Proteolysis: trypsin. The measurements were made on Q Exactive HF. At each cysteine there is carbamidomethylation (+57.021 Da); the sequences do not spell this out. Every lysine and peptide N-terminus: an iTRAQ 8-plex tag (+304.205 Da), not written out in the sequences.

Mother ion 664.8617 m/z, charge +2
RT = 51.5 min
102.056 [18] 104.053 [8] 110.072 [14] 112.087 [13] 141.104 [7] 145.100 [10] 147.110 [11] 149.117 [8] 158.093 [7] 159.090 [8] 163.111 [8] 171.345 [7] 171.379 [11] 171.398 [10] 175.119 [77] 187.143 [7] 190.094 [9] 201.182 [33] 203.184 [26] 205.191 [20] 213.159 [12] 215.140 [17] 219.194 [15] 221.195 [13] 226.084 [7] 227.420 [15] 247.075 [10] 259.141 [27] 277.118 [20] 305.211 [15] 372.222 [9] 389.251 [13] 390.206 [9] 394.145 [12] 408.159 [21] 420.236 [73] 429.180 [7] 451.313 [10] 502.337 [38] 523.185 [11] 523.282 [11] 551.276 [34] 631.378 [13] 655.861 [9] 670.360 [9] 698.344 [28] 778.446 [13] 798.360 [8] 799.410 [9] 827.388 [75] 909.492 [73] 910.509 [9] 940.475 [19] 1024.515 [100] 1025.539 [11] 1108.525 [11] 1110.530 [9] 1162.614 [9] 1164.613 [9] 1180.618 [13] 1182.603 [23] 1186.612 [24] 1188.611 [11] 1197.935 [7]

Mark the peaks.
y1 +R at 175.119; y3 +LT at 389.251; y4 +I at 502.337; y5 +E at 631.378; y6 +F at 778.446; y7 +M at 909.492; b1 +D at 420.236; b2 +M at 551.276; b3 +F at 698.344; b4 +E at 827.388; b5 +I at 940.475; y1-NH3 at 158.093; y2-NH3 at 259.141; y3-NH3 at 372.222; a2 at 523.282; a3 at 670.360; parent-H2O++ at 655.861; LT-CO internal at 187.143; LT internal at 215.140; FE internal at 277.118; MFE internal at 408.159; immonium E at 102.056; immonium M at 104.053; immonium R-NH3 at 112.087; tag ion at 305.211

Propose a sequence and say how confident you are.
DMFEILTR
Match probability: 99%
Could also be: none in contention

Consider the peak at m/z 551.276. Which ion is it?
mz=551.276; ion=b2; description=the first 2 residues (DM), charge 1+